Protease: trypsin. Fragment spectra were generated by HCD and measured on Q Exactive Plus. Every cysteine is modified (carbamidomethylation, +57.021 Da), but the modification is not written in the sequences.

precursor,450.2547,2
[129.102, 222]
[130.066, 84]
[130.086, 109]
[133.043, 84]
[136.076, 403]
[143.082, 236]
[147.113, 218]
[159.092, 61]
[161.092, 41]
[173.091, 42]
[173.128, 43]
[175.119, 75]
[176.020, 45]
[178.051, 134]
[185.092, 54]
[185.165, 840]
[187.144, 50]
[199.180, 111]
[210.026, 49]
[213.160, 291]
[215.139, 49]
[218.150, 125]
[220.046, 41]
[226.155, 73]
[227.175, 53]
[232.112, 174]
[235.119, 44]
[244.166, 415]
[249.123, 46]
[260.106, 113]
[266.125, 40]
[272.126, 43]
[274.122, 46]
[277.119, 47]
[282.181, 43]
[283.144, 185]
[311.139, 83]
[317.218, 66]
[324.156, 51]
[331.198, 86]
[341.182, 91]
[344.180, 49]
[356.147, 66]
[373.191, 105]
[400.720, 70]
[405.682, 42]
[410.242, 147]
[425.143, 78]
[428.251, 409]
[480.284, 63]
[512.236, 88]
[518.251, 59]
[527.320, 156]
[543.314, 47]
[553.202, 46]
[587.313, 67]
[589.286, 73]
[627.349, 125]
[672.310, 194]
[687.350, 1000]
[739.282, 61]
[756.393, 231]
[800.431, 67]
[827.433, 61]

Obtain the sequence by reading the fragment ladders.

Neutral mass 898.495 Da (precursor m/z 450.2547, 2+).

For the y series, read from the C-terminus and start from water plus a proton (19.018):
y1 147.113: +128.095 = K
y2 244.166: +97.053 = P
y3 331.198: +87.032 = S
y4 428.251: +97.053 = P
y5 527.320: +99.069 = V
y6 687.350: +160.030 = C(+57.02)
y7 800.431: +113.081 = L/I
Spacing between the final y ion and MH+: 99.07 = V

b series from the N-terminal end, starting value H+ (1.007):
b2 213.160: +212.153 = a gap (could be L/I + V, in either order)
b3 373.191: +160.031 = C(+57.02)

The peptide that matches is VICVPSPK, with a calculated mass of 898.495 Da. The mass differences alone cannot distinguish L from I.

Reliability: 0.99
Peak assignments: {"y6": 687.350, "a2": 185.165, "y2": 244.166, "y4": 428.251, "b2": 213.160, "y1-18": 129.102, "y1": 147.113, "int CV-28": 232.112, "y5": 527.320, "y4-18": 410.242, "int CV": 260.106, "y1-17": 130.086, "b3": 373.191, "y3": 331.198, "C(cam) immonium": 133.043, "y2-18": 226.155, "y7^2+": 400.720, "y7": 800.431, "int PS": 185.092, "y6^2+": 344.180, "int IC": 274.122}